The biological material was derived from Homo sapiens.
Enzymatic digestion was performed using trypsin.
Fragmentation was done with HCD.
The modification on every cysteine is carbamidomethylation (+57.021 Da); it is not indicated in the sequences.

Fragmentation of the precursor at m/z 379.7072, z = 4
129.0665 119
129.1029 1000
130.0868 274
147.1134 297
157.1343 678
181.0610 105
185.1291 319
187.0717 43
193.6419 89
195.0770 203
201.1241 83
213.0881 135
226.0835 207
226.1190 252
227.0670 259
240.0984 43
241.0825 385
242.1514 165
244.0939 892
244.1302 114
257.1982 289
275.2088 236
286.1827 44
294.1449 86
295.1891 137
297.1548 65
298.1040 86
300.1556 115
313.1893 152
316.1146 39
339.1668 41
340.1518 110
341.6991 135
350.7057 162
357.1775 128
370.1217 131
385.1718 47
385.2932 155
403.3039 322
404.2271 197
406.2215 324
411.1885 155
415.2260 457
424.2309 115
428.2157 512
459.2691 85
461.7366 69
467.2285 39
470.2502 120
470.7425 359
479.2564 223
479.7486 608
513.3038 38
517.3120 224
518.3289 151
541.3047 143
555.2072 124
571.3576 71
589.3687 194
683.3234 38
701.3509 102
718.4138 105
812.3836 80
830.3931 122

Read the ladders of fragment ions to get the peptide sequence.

Precursor (4+) at m/z 379.7072: neutral mass 1514.800 Da.

y series, read from the C-terminus, beginning at water plus a proton (19.018):
y1 147.1134: +128.0956 = K
y2 275.2088: +128.0954 = K
y3 403.3039: +128.0951 = K
y4 518.3289: +115.0250 = D
y5 589.3687: +71.0398 = A
y6 718.4138: +129.0451 = E
How far from the last y ion to MH+? 797.39 = an unresolved gap

Take a proton (1.007) as the start and read the b series from the N-terminus:
b2 185.1291: +184.1218 = maybe A + L/I; order not shown
b3 313.1893: +128.0602 = Q
b4 428.2157: +115.0264 = D
b5 541.3047: +113.0890 = L/I

Across the two ladders, b 541.3047 to the complement of y 718.4138: 257.10 = maybe C(+57.02) + P, or E + Q; order not shown

What the steps support is [184.1218 Da]QDL[257.10 Da]EADKKK; they leave the rest open. Read L as L or I.

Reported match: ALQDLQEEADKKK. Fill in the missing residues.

184.1218: AL, 184.121 by calculation
257.10: QE, 257.101 by calculation
Peptide mass: 1514.794 Da (calculated).

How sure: 99%
Fragment assignments:
147.1134 → y1 +K
275.2088 → y2 +K
403.3039 → y3 +K
518.3289 → y4 +D
589.3687 → y5 +A
295.1891 → y5^2
718.4138 → y6 +E
424.2309 → y7^2 +E
185.1291 → b2 +AL
313.1893 → b3 +Q
428.2157 → b4 +D
541.3047 → b5 +L
129.1029 → y1-18
130.0868 → y1-17
257.1982 → y2-18
385.2932 → y3-18
193.6419 → y3-17^2
571.3576 → y5-18
286.1827 → y5-18^2
350.7057 → y6-18^2
415.2260 → y7-18^2
479.2564 → y8-18^2
479.7486 → y8-17^2
411.1885 → b4-17
157.1343 → a2
513.3038 → a5
187.0717 → int. AD
242.1514 → int. LQ
244.0939 → int. QD
244.1302 → int. DK
298.1040 → int. EAD-18
316.1146 → int. EAD
357.1775 → int. LQD